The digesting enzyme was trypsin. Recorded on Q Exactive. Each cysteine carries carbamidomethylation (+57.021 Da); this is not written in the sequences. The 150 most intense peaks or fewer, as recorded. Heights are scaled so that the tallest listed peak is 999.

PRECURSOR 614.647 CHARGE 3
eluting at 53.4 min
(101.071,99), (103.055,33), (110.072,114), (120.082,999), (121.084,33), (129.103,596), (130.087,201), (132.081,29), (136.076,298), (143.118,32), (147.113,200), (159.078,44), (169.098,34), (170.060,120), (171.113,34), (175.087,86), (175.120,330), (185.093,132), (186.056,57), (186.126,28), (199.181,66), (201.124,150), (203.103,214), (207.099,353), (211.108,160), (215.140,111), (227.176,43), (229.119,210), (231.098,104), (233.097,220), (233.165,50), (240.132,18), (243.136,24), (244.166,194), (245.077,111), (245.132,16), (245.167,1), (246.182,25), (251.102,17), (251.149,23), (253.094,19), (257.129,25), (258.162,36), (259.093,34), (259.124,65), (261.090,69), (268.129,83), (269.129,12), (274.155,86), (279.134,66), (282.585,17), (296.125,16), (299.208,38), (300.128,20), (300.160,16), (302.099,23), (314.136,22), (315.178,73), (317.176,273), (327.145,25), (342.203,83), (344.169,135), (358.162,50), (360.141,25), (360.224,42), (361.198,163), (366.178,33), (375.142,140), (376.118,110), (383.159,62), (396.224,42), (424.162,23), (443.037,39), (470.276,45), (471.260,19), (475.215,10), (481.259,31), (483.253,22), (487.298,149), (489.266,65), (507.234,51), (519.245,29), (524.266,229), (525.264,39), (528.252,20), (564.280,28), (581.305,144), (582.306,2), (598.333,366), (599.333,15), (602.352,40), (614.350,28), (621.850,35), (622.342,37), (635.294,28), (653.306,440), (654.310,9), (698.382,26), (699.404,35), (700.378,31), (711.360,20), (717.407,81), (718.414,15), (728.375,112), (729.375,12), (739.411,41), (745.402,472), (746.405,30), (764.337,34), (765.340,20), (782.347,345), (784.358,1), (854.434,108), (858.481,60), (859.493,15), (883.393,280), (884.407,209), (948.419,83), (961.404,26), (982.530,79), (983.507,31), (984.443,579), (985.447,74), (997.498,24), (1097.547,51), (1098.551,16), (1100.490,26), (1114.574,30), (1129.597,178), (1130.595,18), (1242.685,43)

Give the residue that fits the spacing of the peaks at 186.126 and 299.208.
The peaks are 113.082 apart, matching leucine or isoleucine (L/I) with residue mass 113.084.

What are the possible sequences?
#1 KGLNGQFLTTEEYWR	very strong

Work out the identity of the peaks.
[(101.071, "Q immonium"), (120.082, "F immonium"), (121.084, "F immonium 13C"), (136.076, "Y immonium"), (143.118, "int. GL-28"), (169.098, "b2-17"), (171.113, "int. GL"), (175.120, "y1"), (185.093, "int. TT-18"), (186.126, "b2"), (203.103, "int. TT"), (215.140, "int. LT"), (231.098, "int. TE"), (259.093, "int. EE"), (299.208, "b3"), (344.169, "y2-17"), (360.141, "int. TEE"), (361.198, "y2"), (383.159, "y5-17^2+"), (396.224, "b4-17"), (470.276, "b5"), (471.260, "b9-18^2+"), (507.234, "y3-17"), (524.266, "y3"), (581.305, "b6-17"), (582.306, "b6-17 13C"), (598.333, "b6"), (599.333, "b6 13C"), (635.294, "y4-18"), (653.306, "y4"), (654.310, "y4 13C"), (717.407, "a7"), (718.414, "a7 13C"), (728.375, "b7-17"), (729.375, "b7-17 13C"), (745.402, "b7"), (746.405, "b7 13C"), (764.337, "y5-18"), (765.340, "y5-18 13C"), (782.347, "y5"), (858.481, "b8"), (883.393, "y6"), (984.443, "y7"), (985.447, "y7 13C"), (1097.547, "y8"), (1098.551, "y8 13C")]
Probable second peptide in the scan: MEDILLFKDHLEGGVK/3 at m/z 615.33, with y1 147.113, y2 246.182, b2 261.090, y4 360.224, b3 376.118, y5 489.266, y6 602.352, y7 739.411, y8 854.434, y9 982.530, y10 1129.597, y11 1242.685